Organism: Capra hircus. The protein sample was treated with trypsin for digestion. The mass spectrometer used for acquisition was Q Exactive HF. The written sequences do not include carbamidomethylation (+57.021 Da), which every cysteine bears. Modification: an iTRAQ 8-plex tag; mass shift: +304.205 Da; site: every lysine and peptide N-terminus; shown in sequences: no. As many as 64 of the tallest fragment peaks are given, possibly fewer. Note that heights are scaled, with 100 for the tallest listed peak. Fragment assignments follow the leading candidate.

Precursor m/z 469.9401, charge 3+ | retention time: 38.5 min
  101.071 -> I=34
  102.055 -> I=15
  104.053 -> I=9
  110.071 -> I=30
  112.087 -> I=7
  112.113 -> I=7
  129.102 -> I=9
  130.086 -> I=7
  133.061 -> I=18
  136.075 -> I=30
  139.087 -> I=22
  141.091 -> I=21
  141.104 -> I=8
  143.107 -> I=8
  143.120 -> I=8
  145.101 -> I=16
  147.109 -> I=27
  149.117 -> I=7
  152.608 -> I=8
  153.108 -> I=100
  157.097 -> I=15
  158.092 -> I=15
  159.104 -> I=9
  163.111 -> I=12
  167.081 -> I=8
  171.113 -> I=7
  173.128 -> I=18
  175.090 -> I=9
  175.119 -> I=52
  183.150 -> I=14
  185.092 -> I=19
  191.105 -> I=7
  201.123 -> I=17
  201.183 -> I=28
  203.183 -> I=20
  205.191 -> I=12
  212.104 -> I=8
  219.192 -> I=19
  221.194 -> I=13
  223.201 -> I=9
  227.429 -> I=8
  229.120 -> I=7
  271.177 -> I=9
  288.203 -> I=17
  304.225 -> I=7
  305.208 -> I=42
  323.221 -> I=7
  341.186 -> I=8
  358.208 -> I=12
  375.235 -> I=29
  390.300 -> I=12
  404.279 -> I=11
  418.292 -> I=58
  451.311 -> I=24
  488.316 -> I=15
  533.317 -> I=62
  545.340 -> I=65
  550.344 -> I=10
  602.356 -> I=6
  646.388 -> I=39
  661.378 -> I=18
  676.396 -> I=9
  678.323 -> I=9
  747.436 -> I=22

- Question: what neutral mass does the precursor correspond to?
  Neutral mass = 3 × (m/z − 1.00728) = 1406.798 Da.

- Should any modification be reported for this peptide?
  No, there is none to report.

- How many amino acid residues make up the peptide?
  10 residues in total.

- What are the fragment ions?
  m/z 101.071: Q immonium
m/z 112.087: R-NH3 immonium
m/z 158.092: y(1)-NH3
m/z 175.119: y(1)
m/z 271.177: y(2)-NH3
m/z 288.203: y(2)
m/z 358.208: y(3)-NH3
m/z 375.235: y(3)
m/z 390.300: a(1)
m/z 418.292: b(1)
m/z 488.316: y(4)
m/z 533.317: b(2)
m/z 545.340: y(5)
m/z 646.388: y(6)
m/z 661.378: b(3)
m/z 747.436: y(7)

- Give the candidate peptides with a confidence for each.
  1. LDQTTGLSIR (prob. 0.99)

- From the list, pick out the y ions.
  y1, y2, y3, y4, y5, y6 and y7.

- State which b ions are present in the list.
  b1, b2 and b3.

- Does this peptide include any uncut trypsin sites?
  Count: 0.